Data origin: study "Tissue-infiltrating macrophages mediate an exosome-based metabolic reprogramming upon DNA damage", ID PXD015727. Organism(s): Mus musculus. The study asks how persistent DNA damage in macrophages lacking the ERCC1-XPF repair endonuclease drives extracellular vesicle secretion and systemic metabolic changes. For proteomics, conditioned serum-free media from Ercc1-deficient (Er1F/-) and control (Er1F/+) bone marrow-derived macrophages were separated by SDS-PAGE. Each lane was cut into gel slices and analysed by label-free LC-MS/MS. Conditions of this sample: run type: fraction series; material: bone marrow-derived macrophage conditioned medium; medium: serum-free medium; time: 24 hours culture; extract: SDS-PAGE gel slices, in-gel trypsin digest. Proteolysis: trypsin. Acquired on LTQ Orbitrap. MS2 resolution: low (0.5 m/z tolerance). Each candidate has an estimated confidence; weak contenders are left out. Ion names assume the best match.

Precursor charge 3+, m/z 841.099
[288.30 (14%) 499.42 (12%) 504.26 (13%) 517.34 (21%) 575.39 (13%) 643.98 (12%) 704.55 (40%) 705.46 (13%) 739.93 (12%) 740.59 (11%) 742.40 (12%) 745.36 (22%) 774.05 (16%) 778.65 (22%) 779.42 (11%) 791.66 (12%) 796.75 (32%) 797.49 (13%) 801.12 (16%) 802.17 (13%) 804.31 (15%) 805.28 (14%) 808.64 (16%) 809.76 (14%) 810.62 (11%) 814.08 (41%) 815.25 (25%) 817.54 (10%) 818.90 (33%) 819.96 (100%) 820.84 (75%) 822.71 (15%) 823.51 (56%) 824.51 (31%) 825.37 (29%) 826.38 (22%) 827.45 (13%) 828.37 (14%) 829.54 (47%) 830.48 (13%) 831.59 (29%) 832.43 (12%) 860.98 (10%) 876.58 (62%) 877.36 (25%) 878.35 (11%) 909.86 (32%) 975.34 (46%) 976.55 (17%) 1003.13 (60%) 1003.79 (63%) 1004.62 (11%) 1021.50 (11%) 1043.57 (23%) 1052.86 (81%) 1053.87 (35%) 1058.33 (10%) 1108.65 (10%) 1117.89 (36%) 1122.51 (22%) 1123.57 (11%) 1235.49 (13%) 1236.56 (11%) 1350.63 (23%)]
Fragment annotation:
- y2, 288.30
- y4, 504.26
- y5, 575.39
- y6, 704.55
- y8, 876.58
- y9, 975.34
- y10, 1122.51
- y11, 1235.49
- y12, 1350.63
- y13^2+, 739.93
- y14^2+, 796.75
- y15^2+, 860.98
- y18^2+, 1003.13
- y21^3+, 778.65
- b5, 517.34
- b10, 1043.57
- b12^2+, 643.98
- b14^2+, 774.05
- b15^2+, 823.51
- b17^2+, 909.86
- b21^2+, 1117.89
- y19^2+ or b20^2+, 1052.86
- y6 M+1, 705.46
- y10 M+1, 1123.57
- y11 M+1, 1236.56
Peptide call: STTKVGNIEIKDLM[Oxidation]VGDEASELR
Estimated probability: 99%
Mods: oxidation on M14
Molecular formula: C105H181N29O40S
Theoretical neutral mass: 2520.2741 Da
Intensity explained: 44%
Bonds covered: 14 of 22
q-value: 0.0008
Neutral mass: 2520.275 Da
Residues whose order the peaks leave open: S1-T2, T3-V5, G6-I8, G16-D17, S20-E21, L22-R23